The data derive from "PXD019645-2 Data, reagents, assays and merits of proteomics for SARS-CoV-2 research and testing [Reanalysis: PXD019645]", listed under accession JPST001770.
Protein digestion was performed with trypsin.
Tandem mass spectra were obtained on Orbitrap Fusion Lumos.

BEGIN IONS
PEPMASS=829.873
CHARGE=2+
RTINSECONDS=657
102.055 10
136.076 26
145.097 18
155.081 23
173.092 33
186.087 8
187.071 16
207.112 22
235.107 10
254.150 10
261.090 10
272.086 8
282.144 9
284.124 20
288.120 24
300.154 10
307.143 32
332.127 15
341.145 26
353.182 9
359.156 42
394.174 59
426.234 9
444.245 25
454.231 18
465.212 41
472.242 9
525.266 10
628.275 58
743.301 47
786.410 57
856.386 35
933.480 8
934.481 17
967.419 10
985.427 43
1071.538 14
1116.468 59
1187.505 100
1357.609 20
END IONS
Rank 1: ATEGIAMEIDYASC[+57.0215]K [0.99]
Mods: carbamidomethylation on C14
Bond coverage: 12 of 14
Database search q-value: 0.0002
Neutral mass: 1657.731 Da
Residues whose order the peaks leave open: A1-T2, C14-K15
Peak identities: E immonium (102.055), Y immonium (136.076), a2 (145.097), b2-H2O (155.081), b2 (173.092), internal EG (187.071), internal YA-CO (207.112), internal YA (235.107), internal ME (261.090), internal EGI-H2O (282.144), b3-H2O (284.124), internal TEG (288.120), internal EGI (300.154), y2 (307.143), internal AME (332.127), b4-H2O (341.145), b4 (359.156), y3 (394.174), a5 (444.245), b5-H2O (454.231), y4 (465.212), b5 (472.242), b6-H2O (525.266), y5 (628.275), y6 (743.301), y7 (856.386), y8-H2O (967.419), y8 (985.427), y9 (1116.468), y10 (1187.505), y12 (1357.609)